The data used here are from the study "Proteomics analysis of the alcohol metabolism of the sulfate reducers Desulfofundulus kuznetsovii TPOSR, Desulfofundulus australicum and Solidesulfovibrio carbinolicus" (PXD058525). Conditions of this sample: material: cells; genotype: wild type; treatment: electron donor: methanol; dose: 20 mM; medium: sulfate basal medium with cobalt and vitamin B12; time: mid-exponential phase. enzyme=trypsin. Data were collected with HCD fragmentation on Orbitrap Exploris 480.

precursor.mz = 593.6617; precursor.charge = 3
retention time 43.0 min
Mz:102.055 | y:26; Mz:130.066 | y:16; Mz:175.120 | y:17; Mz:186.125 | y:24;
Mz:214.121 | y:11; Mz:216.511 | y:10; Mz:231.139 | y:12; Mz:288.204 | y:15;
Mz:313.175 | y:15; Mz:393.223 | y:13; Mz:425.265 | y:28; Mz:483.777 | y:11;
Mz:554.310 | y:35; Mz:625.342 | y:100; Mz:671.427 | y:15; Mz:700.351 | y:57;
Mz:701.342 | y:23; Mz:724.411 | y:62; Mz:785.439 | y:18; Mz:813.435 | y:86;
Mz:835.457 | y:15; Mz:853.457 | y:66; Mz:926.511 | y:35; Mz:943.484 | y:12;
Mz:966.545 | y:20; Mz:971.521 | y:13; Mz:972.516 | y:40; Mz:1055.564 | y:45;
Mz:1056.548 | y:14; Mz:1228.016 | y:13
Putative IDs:
- EDRLWLLEVAEHLR (prob. 99%)
Mods: none | Molecular formula: C80H127N23O23 | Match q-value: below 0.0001
Ions assigned: 102.06 -> a1, 175.12 -> y1, 288.20 -> y2, 313.18 -> y5++, 425.27 -> y3, 483.78 -> y8++, 554.31 -> y4, 625.34 -> y5, 700.35 -> b5, 724.41 -> y6, 785.44 -> a6, 813.44 -> b6, 835.46 -> y7-H2O, 853.46 -> y7, 926.51 -> b7, 966.55 -> y8, 1055.56 -> b8